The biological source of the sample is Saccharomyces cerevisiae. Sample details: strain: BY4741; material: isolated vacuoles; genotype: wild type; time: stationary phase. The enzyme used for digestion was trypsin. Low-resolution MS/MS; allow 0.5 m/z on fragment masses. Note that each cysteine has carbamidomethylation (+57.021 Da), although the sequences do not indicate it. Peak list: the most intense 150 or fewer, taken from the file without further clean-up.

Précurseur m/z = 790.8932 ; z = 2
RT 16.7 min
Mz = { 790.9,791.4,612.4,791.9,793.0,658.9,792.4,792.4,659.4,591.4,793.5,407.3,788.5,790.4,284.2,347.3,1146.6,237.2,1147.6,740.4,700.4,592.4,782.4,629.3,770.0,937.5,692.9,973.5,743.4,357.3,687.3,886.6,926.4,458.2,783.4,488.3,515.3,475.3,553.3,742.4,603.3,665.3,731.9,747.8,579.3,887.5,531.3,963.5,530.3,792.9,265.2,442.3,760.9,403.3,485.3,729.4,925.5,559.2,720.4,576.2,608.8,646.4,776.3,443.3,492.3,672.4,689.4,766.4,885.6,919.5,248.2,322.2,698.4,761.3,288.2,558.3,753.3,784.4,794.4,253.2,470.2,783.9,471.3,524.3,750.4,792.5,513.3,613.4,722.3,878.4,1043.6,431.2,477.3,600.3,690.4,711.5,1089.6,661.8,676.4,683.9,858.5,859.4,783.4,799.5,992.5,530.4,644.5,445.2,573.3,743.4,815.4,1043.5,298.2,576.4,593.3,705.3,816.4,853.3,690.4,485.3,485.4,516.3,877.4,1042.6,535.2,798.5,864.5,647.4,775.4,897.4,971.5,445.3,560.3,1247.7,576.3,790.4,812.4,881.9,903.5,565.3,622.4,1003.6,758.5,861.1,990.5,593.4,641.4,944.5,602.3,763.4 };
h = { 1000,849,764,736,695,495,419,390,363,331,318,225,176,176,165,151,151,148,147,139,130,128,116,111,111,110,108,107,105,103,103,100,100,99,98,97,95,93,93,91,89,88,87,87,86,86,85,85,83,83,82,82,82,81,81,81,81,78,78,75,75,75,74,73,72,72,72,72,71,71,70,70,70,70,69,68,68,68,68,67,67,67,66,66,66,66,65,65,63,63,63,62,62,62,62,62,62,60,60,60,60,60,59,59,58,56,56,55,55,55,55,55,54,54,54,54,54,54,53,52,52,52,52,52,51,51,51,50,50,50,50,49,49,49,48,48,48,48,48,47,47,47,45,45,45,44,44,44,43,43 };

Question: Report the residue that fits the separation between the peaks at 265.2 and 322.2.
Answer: Spacing 57.0 -> glycine (G), residue mass 57.0.

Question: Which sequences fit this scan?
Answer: TYGLGDDAVNDIVTK - near certain, 99%

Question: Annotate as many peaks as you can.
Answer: y2 248.2; y3 347.3; y6 689.4; y7 788.5; y10 1089.6; y11 1146.6; y13^2 658.9; y14^2 740.4; b2 265.2; b3 322.2; b5 492.3; b7 722.3; y4-H2O 442.3; y6-NH3 672.4; b8-H2O 775.4; a2 237.2; a4 407.3; a6 579.3; a9 864.5

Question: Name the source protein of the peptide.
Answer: Coatomer subunit beta' (SEC27, P41811), residues 774 to 788.

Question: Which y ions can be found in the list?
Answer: y2, y3, y6, y7, y10, y11, y13 and y14.

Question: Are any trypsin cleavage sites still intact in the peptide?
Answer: Missed cleavages: none.